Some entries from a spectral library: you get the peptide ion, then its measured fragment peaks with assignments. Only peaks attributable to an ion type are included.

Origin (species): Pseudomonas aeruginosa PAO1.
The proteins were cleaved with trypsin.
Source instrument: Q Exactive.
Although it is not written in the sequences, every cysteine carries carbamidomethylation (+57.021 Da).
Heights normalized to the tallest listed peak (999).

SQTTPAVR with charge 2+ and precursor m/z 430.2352
60.045	656	a1
70.066	539	Imm-P
72.082	59	Imm-V
74.061	67	Imm-T
84.045	85	Imm-Q-17
175.119	320	y1
188.103	67	a2
198.087	58	b2-18
199.071	212	b2-17
216.098	973	b2
221.642	199	y4(2+)
299.134	115	b3-18
300.119	68	b3-17
317.145	72	b3
377.714	141	y7-18(2+)
400.181	89	b4-18
425.250	114	y4-17
442.277	983	y4
543.324	325	y5
644.373	999	y6
Reliability: 0.99

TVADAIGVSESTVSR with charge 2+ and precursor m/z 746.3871
173.128	415	a2
175.119	71	y1
183.113	22	b2-18
201.123	246	b2
258.107	99	int ADA
262.152	27	y2
272.159	54	b3
369.176	61	b4-18
371.192	21	int ADAI
387.187	113	b4
430.227	17	a5
440.213	189	b5-18
458.225	141	b5
549.299	66	y5
571.302	23	b6
610.319	20	b7-18
678.338	73	y6
765.372	427	y7
864.440	183	y8
903.449	23	y9-18
921.463	999	y9
1034.547	334	y10
1105.579	128	y11
1220.601	136	y12
1291.647	238	y13
Reliability: 0.99